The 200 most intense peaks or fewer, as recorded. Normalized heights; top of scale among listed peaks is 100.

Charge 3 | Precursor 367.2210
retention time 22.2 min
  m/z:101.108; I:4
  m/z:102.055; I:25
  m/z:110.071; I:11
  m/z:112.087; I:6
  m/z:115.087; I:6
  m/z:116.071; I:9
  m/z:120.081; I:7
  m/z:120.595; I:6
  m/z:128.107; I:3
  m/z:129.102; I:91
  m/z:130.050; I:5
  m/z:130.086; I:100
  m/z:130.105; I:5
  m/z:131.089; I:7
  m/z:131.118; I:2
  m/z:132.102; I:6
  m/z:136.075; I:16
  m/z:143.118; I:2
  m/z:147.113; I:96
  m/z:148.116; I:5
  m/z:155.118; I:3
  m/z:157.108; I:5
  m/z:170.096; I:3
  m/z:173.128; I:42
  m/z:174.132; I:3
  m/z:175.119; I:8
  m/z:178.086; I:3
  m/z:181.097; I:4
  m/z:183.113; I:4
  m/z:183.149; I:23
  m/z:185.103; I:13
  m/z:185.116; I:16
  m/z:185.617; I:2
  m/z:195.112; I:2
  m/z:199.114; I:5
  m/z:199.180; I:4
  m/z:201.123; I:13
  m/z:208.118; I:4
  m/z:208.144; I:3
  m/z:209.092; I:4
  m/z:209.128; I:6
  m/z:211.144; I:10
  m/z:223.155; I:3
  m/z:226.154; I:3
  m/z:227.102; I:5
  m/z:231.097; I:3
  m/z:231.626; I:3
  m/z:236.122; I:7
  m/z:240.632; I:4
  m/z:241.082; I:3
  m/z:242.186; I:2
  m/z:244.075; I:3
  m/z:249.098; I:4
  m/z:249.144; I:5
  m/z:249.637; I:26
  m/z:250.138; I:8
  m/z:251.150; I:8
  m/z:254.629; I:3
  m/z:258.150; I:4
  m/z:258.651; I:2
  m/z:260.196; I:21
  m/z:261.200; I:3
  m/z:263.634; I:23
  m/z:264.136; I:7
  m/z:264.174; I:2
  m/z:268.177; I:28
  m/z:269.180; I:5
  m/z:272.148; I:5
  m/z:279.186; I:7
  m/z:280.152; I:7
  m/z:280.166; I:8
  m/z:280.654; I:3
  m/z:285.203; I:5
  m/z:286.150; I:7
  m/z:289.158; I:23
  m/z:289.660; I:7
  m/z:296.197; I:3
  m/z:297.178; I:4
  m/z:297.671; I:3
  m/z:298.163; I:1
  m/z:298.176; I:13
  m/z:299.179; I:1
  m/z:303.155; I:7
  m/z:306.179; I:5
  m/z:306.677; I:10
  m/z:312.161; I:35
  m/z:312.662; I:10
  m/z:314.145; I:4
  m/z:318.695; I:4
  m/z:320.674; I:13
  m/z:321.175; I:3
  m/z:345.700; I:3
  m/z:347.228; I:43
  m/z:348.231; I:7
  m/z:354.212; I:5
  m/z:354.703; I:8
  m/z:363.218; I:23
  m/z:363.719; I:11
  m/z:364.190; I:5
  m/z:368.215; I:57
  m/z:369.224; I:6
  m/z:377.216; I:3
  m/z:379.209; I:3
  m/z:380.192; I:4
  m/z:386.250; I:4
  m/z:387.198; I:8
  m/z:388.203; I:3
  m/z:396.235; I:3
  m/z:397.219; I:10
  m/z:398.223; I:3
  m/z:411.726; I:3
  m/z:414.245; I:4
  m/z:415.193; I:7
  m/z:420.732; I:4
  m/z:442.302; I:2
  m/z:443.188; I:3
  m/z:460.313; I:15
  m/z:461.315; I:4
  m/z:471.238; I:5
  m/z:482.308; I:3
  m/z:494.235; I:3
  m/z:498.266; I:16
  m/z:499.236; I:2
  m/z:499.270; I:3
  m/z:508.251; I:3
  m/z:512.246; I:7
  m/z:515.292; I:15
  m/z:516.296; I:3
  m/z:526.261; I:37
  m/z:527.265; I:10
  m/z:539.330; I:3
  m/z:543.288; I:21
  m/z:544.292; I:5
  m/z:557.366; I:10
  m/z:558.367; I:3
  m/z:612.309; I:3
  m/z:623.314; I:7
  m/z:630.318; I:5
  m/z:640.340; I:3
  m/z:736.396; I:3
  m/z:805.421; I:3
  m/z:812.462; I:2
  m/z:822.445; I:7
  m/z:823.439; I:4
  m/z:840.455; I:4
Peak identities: a1 (101.108) | immonium E (102.055) | immonium R-17 (112.087) | y1-18 (129.102) | y1-17 (130.086) | y1-18 iso1 (130.105) | y1-17 iso1 (131.089) | y1 (147.113) | y1 iso1 (148.116) | internal LS-28 (173.128) | internal LS-28 iso1 (174.132) | internal LS-18 (183.113) | internal PL-28 (183.149) | b3-17(2+) (199.114) | internal LS (201.123) | internal EP-18 (209.092) | internal PL (211.144) | internal EP (227.102) | y2-18 (242.186) | y2 (260.196) | y2 iso1 (261.200) | b4-17(2+) (263.634) | b4-17(2+) iso1 (264.136) | b2-17 (268.177) | b2-17 iso1 (269.180) | b4(2+) (272.148) | y5(2+) (279.186) | internal PLS-18 (280.166) | b2 (285.203) | internal RE (286.150) | internal PLS (298.176) | internal PLS iso1 (299.179) | b5-17(2+) (312.161) | b5-17(2+) iso1 (312.662) | b5(2+) (320.674) | b5(2+) iso1 (321.175) | y3 (347.228) | y3 iso1 (348.231) | b6(2+) (377.216) | a3 (386.250) | b3-18 (396.235) | b3-17 (397.219) | b3-17 iso1 (398.223) | b7-18(2+) (411.726) | b3 (414.245) | internal REE (415.193) | b7(2+) (420.732) | y4-18 (442.302) | y4 (460.313) | y4 iso1 (461.315) | internal REEP (512.246) | a4 (515.292) | a4 iso1 (516.296) | b4-17 (526.261) | b4-17 iso1 (527.265) | b4 (543.288) | b4 iso1 (544.292) | y5 (557.366) | y5 iso1 (558.367) | b5-17 (623.314) | b5 (640.340) | b6-17 (736.396) | a7 (812.462) | b7-18 (822.445) | b7 (840.455)
Interpretation: KREEPLSLK [probable, 90%]
Calculated monoisotopic mass: 1098.6397 Da
Precursor error: +1.3 ppm
Order taken from the database: K1-R2

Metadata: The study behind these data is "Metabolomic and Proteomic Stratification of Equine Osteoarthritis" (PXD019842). Source organism: Equus caballus. Synovial fluid from horses with varying osteoarthritis severity was analysed by label-free proteomics, both native and after ProteoMiner depletion. The study aims to find protein markers that stratify osteoarthritis severity. Synovial fluid treated with hyaluronidase and filtered; native or ProteoMiner-depleted; trypsin (plus Lys-C for depleted) digestion; nanoLC Q Exactive, 60, 90 or 120 min gradients. Sample conditions: material: synovial fluid; extract: ProteoMiner depleted. Proteins were cut into peptides with trypsin. The spectra were recorded on Q Exactive.